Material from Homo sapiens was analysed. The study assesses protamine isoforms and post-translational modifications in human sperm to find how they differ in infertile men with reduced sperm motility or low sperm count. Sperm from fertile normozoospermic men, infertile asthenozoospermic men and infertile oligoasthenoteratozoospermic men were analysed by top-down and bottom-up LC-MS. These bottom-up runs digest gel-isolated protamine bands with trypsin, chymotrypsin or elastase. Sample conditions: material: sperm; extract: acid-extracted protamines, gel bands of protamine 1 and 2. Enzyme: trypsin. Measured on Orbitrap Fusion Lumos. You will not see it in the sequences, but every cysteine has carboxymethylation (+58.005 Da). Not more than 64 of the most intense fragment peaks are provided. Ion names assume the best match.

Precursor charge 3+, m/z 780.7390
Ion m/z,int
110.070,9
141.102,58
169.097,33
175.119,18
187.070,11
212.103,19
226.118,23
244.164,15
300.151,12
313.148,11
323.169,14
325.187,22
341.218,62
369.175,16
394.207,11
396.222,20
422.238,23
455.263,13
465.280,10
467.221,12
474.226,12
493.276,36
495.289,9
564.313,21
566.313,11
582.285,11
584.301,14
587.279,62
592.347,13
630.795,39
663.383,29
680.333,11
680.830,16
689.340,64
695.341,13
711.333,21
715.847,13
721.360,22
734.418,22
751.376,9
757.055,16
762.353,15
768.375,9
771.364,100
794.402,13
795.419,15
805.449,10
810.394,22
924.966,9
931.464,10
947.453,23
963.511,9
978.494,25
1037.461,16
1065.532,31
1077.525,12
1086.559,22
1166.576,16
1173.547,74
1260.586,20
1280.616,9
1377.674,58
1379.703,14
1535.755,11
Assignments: {"110.07": "imm. H", "141.10": "a2", "169.10": "b2", "212.10": "PN internal", "226.12": "PQ internal", "244.16": "y2", "313.15": "TPN internal", "323.17": "PPQ internal", "325.19": "PQV internal", "341.22": "y3", "394.21": "b4", "396.22": "PQVA internal", "422.24": "PPQV internal", "455.26": "y4", "465.28": "a5", "467.22": "SIHE internal", "493.28": "b5", "495.29": "PQVAV internal", "564.31": "b6", "584.30": "y5", "592.35": "PPQVAV internal", "663.38": "b7", "680.33": "y13-H2O 2+", "680.83": "y13-NH3 2+", "689.34": "y13 2+", "721.36": "y6", "734.42": "b8", "757.06": "y23 3+", "768.38": "y15 2+", "805.45": "b9", "963.51": "b11", "978.49": "y9", "1065.53": "y10", "1086.56": "y22 2+", "1166.58": "y11", "1280.62": "y12", "1377.67": "y13", "1535.76": "y15"}
Proposed peptides:
- APPQVAVAAGTPNTSGSIHENPPK, probability 99%
Modified residues: none
Calculated monoisotopic mass: 2339.1870 Da
Precursor error: +3.5 ppm
Matched intensity: 58%
Bond coverage: 18 of 23
Stretches of unproven order: P3-Q4, G10-T11, G16-I18, P23-K24